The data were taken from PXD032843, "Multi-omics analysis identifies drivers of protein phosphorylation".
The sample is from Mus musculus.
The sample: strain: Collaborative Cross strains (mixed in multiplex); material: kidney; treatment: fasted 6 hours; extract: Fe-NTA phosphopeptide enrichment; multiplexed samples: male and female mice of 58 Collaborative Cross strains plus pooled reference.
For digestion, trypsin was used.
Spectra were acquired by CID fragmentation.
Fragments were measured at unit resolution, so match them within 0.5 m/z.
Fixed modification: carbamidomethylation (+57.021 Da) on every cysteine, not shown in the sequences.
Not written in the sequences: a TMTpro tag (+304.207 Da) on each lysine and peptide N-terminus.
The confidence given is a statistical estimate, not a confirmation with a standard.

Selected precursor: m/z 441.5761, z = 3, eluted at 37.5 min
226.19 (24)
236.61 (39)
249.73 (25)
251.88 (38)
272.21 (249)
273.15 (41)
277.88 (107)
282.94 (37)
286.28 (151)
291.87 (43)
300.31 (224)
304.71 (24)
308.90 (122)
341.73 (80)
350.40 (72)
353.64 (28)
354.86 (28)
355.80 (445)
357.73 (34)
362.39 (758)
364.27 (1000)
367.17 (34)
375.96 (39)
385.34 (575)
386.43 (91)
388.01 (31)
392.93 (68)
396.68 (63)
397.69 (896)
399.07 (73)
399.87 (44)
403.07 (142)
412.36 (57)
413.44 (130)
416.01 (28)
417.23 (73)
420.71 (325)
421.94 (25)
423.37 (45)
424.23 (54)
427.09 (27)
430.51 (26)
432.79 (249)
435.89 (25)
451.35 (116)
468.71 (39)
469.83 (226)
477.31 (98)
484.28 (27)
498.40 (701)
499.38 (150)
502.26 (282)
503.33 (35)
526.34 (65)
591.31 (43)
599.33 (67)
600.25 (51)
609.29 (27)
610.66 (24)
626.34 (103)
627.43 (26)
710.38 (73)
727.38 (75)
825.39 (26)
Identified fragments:
272.21  y2
385.34  y3
498.40  y4
249.73  y4 2+
626.34  y5
362.39  y6 2+
825.39  b4
413.44  b4 2+
469.83  b5 2+
502.26  b2-H3PO4
599.33  b3-H3PO4
727.38  b4-H3PO4
364.27  b4-H3PO4 2+
420.71  b5-H3PO4 2+
477.31  b6-H3PO4 2+
386.43  y3 isotope
499.38  y4 isotope
503.33  b2-H3PO4 isotope
627.43  y5 isotope
Leading candidate: QS[Phospho]PQLLPR, probability 99%
Theoretical neutral mass: 1321.7080 Da
Precursor mass error: -1.1 ppm
Share of listed intensity explained: 55%
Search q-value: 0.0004
Organism: Mus musculus
Neutral mass: 1321.706 Da